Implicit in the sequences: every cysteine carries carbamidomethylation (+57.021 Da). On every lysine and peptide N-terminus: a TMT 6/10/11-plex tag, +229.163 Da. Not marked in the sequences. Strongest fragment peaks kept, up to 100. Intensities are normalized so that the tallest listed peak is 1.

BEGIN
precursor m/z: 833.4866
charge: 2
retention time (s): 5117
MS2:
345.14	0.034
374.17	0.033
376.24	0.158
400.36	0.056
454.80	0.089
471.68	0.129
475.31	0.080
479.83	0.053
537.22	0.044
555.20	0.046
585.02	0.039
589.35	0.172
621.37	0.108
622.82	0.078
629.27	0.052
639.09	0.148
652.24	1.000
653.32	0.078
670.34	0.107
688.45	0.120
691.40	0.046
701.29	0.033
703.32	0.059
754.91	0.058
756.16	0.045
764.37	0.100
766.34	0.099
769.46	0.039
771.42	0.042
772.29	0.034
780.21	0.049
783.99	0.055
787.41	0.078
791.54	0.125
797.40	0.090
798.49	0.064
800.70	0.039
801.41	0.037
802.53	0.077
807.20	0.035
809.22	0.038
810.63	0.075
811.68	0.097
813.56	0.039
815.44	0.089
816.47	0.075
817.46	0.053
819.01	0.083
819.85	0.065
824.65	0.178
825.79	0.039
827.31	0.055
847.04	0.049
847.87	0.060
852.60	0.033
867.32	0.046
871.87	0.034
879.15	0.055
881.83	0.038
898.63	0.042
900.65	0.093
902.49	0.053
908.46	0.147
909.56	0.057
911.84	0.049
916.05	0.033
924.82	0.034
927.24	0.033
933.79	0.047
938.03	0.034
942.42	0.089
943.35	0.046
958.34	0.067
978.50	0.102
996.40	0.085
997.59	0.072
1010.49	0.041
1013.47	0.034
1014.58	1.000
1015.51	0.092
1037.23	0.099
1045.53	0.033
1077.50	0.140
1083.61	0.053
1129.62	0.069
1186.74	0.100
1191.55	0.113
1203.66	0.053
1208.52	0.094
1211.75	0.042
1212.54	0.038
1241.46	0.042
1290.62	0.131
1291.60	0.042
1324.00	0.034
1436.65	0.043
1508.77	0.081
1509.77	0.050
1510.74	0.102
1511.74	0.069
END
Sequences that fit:
1. GSYN[Deamidated]NIVVNVK (confidence 95%)
Modifications: deamidation on N4; Elemental formula: C69[13C]8H126N16[15N]2O22; Mass error: +5.0 ppm; Share of listed intensity explained: 46%; From protein: Laminin subunit alpha-2 (LAMA2, P24043); Species: Homo sapiens; Order not fixed by the main ion series: G1-S2
Peaks accounted for: 376.24 (y1) | 475.31 (y2) | 589.35 (y3) | 688.45 (y4) | 787.41 (y5) | 900.65 (y6) | 1014.58 (y7) | 1129.62 (y8) | 374.17 (b2) | 537.22 (b3) | 652.24 (b4) | 766.34 (b5) | 978.50 (b7) | 1077.50 (b8) | 1191.55 (b9) | 1290.62 (b10) | 670.34 (y4-H2O) | 769.46 (y5-H2O) | 824.65 (precursor-H2O(2+)) | 653.32 (b4+i) | 1015.51 (y7+i) | 1291.60 (b10+i)

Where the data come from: In terms of species, the sample is from Homo sapiens. Digestion protease: trypsin. MS instrument: Orbitrap Fusion | fragmentation: CID. Fragment m/z values are accurate only to about 0.5.